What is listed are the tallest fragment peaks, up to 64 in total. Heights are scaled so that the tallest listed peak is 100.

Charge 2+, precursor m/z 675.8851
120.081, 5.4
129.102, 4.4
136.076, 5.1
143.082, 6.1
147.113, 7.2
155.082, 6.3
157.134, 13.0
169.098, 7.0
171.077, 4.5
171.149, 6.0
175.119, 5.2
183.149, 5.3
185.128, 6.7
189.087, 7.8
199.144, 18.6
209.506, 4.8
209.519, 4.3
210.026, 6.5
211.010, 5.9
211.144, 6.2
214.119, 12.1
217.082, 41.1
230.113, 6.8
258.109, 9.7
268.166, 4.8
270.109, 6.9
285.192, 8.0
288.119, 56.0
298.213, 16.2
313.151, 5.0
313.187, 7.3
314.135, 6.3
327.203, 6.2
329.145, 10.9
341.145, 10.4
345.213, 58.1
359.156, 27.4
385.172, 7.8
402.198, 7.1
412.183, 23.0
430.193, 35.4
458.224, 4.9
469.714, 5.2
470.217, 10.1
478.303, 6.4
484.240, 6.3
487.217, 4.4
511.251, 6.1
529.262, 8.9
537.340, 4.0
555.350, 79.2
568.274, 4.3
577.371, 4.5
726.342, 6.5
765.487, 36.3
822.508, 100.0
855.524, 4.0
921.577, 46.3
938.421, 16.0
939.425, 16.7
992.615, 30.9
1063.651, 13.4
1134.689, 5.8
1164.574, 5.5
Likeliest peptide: TN(+0.98)AAAVGPIPLPTK
Estimated confidence: 98%
Competing matches: n/a
Mass error: +0.1 ppm | Explained intensity: 75% | Cleavages seen: 9 of 13 | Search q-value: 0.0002 | Organism: Synechocystis sp. | Observed mass: 1349.756 Da
Peak identities:
  147.113 y(1)
  345.213 y(3)
  555.350 y(5)
  765.487 y(7)
  822.508 y(8)
  921.577 y(9)
  992.615 y(10)
  1063.651 y(11)
  1134.689 y(12)
  217.082 b(2)
  288.119 b(3)
  359.156 b(4)
  430.193 b(5)
  529.262 b(6)
  129.102 y(1)-18
  327.203 y(3)-18
  537.340 y(5)-18
  270.109 b(3)-18
  341.145 b(4)-18
  412.183 b(5)-18
  511.251 b(6)-18
  568.274 b(7)-18
  189.087 a(2)
  402.198 a(5)
  143.082 int. AA
  155.082 int. GP
  183.149 int. PI-28
  211.144 int. PI
  214.119 int. AAA
  258.109 int. N(+0.98)AA
  268.166 int. GPI
  313.187 int. AAAV
  329.145 int. N(+0.98)AAA

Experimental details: The material is from Synechocystis sp. PCC 6803 substr. GT-I. Digestion was done with trypsin. How were the spectra acquired? On Q Exactive HF, using HCD.